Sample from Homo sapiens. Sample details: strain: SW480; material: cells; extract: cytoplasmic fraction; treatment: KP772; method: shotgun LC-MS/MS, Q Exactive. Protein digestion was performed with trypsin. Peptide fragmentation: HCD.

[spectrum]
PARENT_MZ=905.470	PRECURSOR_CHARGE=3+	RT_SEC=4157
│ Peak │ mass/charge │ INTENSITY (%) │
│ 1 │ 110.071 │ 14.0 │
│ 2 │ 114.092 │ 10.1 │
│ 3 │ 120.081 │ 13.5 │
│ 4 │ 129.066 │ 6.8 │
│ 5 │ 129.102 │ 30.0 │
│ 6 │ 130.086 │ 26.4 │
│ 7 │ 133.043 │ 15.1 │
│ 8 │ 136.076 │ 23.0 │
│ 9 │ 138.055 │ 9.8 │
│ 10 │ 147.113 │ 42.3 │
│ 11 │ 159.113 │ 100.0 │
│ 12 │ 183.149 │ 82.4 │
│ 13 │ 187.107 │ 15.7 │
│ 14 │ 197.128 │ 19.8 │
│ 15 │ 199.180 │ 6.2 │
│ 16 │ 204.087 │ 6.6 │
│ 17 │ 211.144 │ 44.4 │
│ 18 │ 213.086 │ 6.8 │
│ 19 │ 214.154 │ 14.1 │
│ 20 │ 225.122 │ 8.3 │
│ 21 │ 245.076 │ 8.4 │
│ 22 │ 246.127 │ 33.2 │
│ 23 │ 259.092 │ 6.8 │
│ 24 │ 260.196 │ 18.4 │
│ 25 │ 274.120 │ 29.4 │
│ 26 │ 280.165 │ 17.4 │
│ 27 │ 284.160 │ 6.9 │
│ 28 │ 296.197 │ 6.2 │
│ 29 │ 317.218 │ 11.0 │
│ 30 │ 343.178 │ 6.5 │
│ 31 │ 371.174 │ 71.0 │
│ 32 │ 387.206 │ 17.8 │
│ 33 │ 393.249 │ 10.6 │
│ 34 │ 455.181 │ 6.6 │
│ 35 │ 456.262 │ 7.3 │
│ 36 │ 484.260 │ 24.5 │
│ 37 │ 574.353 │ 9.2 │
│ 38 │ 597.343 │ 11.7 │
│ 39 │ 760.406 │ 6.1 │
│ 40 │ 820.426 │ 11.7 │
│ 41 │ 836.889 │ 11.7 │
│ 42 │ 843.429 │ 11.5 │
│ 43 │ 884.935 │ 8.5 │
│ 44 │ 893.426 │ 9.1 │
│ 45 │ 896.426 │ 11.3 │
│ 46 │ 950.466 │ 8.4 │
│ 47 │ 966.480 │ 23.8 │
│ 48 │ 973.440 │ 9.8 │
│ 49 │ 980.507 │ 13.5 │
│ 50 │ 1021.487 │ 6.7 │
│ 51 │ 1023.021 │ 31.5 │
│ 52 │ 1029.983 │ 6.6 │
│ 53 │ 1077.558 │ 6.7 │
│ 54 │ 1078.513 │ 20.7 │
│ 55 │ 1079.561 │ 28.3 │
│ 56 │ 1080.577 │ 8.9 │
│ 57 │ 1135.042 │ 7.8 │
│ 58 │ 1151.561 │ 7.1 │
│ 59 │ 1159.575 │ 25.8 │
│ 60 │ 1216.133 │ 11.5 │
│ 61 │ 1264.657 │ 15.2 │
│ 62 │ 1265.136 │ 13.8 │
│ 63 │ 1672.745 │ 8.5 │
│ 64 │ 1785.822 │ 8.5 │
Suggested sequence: SVPLC(cam)ILYEKYRDC(cam)LTESNLIK (very high)
Modifications: carbamidomethylation on C5 and carbamidomethylation on C14 | Molecular formula: C120H196N30O37S2 | Share of listed intensity explained: 52% | Backbone bonds with an ion: 11 of 21 | Source protein: Protein-glutamine gamma-glutamyltransferase 2 (TGM2, P21980) | Protein's organism: Homo sapiens
Assigned peaks:
  129.102 y1-18
  130.086 y1-17
  133.043 imm(C(cam))
  136.076 imm(Y)
  147.113 y1
  159.113 a2
  187.107 b2
  260.196 y2
  284.160 b3
  371.174 PLC(cam) internal
  387.206 LC(cam)I internal
  484.260 PLC(cam)I internal
  574.353 y5
  597.343 PLC(cam)IL internal
  760.406 PLC(cam)ILY internal
  820.426 y13(2+)
  843.429 y20(3+)
  966.480 y15(2+)
  1023.021 y16(2+)
  1077.558 y9
  1079.561 y17(2+)
  1159.575 y18(2+)
  1216.133 y19(2+)
  1264.657 y20(2+)